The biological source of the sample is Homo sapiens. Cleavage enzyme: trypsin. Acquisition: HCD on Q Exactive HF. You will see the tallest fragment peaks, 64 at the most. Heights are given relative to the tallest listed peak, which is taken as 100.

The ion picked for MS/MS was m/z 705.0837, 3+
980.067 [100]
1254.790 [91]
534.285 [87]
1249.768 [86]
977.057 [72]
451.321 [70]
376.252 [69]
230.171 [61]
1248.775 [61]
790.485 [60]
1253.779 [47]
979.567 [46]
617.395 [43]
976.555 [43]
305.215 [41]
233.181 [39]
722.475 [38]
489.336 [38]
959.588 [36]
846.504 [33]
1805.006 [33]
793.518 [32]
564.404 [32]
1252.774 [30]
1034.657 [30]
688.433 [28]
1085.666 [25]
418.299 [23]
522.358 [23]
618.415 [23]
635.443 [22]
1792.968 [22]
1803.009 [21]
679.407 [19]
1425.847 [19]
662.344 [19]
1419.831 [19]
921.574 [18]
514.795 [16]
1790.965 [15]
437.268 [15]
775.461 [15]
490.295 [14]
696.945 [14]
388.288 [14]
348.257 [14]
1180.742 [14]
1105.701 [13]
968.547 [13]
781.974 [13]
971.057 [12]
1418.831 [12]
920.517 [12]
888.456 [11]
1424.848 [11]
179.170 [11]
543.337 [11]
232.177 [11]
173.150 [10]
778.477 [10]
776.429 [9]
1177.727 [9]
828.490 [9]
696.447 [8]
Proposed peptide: [TMTpro]-GGN[Deamidated]QLPRPPIVGGNK[TMTpro] (prob. 60%); other (prob. 40%)
Precursor neutral mass: 2112.229 Da
Identified fragments:
451.321: y1+
679.407: y4+
778.477: y5+
1085.666: y8+
543.337: y8++
790.485: y12++
534.285: b3+
662.344: b4+
514.795: b7++
781.974: y12-NH3++
305.215: intact tag